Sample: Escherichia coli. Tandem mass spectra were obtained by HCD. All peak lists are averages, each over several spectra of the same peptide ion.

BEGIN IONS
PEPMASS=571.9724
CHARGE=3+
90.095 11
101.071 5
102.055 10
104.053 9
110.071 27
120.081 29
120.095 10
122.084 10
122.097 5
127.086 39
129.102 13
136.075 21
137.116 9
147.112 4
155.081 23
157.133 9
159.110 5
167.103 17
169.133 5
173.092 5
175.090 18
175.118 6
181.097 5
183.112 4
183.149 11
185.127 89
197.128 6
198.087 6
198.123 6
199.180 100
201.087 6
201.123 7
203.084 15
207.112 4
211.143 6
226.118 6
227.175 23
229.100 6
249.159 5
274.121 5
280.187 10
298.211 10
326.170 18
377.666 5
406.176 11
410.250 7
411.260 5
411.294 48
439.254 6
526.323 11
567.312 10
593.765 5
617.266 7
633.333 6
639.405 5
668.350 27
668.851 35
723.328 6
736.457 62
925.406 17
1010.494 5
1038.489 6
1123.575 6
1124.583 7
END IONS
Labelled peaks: 199.180 a2+ | 227.175 b2+ | 298.211 b3+ | 102.055 immonium E | 104.053 immonium M | 1124.583 b10-NH3+ | 1123.575 b10-H2O+ | 1010.494 b9-H2O+
Assignment: LIAMAENM[+57.0215]PIDILR[+57.0215]
ID confidence: 35%
Other contenders: LIAM[+57.0215]AENMPIDILR[+57.0215] [20%]
The fragments leave the site open.